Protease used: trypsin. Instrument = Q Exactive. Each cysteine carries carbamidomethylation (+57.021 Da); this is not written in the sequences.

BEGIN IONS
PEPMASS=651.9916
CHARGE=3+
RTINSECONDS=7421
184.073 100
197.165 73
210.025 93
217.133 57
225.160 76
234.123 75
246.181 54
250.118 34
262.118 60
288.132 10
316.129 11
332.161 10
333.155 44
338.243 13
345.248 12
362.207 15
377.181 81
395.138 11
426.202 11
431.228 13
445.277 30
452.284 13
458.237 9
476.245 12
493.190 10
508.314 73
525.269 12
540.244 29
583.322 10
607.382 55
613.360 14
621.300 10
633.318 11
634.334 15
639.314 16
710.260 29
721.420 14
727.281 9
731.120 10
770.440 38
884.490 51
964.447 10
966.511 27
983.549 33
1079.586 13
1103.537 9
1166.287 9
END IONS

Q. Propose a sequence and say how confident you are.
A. {"NFACFSPFVNYVYVVK": 0.99}

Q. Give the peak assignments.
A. 377.181 (internal VNY); 234.123 (a2); 508.314 (y4); 262.118 (b2); 607.382 (y5); 246.181 (y2); 884.490 (y7); 333.155 (b3); 770.440 (y6); 983.549 (y8); 540.244 (internal NYVY); 710.260 (b6-NH3); 966.511 (y8-NH3); 362.207 (internal VYV); 431.228 (internal SPFV); 525.269 (internal YVYV); 345.248 (y3); 316.129 (b3-NH3); 395.138 (internal CFS); 426.202 (internal YVY); 332.161 (internal FSP); 493.190 (b4); 621.300 (internal PFVNY); 458.237 (internal PFVN); 727.281 (b6)

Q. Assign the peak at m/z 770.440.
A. At m/z 770.440: y6, corresponding to the last 6 residues (YVYVVK), charge 1+.

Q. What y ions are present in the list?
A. y2, y3, y4, y5, y6, y7 and y8.